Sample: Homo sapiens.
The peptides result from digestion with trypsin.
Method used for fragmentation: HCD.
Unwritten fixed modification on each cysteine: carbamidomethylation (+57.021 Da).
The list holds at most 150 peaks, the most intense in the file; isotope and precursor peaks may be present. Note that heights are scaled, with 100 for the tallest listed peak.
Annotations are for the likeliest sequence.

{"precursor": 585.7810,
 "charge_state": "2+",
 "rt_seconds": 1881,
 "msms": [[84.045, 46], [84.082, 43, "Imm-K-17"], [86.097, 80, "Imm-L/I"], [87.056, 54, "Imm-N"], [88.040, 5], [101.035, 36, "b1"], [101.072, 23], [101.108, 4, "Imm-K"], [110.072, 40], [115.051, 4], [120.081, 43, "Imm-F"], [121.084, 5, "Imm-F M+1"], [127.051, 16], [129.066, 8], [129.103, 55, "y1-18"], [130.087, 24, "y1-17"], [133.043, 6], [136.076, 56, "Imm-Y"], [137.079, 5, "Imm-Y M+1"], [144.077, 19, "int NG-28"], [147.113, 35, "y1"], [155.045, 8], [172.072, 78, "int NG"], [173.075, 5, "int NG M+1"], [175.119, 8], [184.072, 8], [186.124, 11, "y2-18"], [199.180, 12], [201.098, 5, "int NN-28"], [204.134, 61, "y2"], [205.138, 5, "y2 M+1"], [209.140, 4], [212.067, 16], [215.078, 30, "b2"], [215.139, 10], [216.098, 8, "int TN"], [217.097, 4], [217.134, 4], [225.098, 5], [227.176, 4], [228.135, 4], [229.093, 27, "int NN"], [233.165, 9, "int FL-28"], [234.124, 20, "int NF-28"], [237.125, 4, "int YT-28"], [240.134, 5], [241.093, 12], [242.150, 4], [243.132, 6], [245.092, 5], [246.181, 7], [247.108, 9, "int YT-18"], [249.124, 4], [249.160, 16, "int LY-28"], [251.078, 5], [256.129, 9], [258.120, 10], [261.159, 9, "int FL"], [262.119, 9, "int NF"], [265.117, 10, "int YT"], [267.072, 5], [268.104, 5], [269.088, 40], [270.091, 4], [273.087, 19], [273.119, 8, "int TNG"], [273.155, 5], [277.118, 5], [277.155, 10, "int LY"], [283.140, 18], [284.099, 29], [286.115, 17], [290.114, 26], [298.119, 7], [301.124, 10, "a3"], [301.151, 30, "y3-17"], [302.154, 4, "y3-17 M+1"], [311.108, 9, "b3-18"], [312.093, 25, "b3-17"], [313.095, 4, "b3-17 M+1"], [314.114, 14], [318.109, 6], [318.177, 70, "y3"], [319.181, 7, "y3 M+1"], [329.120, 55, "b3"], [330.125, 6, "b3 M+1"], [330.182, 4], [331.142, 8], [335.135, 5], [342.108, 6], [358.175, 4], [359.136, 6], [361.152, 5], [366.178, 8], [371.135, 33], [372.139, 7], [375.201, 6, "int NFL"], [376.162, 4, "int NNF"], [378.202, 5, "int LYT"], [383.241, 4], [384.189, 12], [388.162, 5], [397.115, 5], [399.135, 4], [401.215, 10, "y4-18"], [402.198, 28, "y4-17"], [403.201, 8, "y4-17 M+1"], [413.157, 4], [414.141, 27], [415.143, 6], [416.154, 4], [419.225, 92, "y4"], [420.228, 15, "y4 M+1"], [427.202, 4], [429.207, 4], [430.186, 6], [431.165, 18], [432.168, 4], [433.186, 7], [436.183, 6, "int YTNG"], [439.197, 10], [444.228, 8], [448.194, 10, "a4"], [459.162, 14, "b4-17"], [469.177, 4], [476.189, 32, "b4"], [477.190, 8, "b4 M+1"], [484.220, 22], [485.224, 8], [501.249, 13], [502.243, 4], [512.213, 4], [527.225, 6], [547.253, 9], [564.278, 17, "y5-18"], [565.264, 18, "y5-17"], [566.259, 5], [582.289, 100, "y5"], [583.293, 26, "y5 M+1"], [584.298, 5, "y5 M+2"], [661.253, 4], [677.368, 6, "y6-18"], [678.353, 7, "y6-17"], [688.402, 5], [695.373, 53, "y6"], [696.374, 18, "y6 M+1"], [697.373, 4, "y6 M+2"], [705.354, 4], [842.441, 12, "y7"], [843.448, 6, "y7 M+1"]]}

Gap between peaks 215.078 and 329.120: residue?
The gap is 114.042, which matches asparagine (N), residue mass 114.043.

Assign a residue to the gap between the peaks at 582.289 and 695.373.
gap=113.084; residue=leucine or isoleucine (L/I); residue mass=113.084

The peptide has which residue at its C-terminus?
Lysine [K].

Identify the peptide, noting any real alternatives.
(carb)-GNNFLYTNGK
Confidence in the match: near certain